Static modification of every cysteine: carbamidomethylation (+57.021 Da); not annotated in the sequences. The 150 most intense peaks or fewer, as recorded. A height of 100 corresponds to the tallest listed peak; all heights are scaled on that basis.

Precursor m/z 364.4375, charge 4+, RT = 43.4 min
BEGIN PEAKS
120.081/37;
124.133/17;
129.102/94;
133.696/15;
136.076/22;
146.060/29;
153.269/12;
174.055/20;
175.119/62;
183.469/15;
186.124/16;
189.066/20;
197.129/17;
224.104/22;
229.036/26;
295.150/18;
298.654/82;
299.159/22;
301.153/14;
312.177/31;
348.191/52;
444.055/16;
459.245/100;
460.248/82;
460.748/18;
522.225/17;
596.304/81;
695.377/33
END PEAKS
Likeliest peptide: KKLVDDCHHFR (prob. 85%) or other (prob. 15%)
PTMs: only the fixed ones | Error: -2.7 ppm | Bonds covered: 4 of 10 | Protein: Cytoplasmic dynein 2 heavy chain 1 (DYNC2H1, Q8NCM8) | Location: 1098-1108 | Protein's organism: Homo sapiens | Precursor neutral mass: 1453.721 Da | Stretches of unproven order: L3-C7, H9-F10
Identified fragments:
| m/z | ion |
|---|---|
| 120.081 | immonium F |
| 129.102 | b2 2+ |
| 175.119 | y1 |
| 298.654 | y4 2+ |
| 299.159 | y4 2+ M+1 |
| 459.245 | y3 |
| 596.304 | y4 |

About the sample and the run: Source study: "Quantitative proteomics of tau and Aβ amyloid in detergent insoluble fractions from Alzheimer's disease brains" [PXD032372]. This one is from Homo sapiens. Proteins were cut into peptides with trypsin. MS2 spectra: HCD, acquired on Orbitrap Eclipse.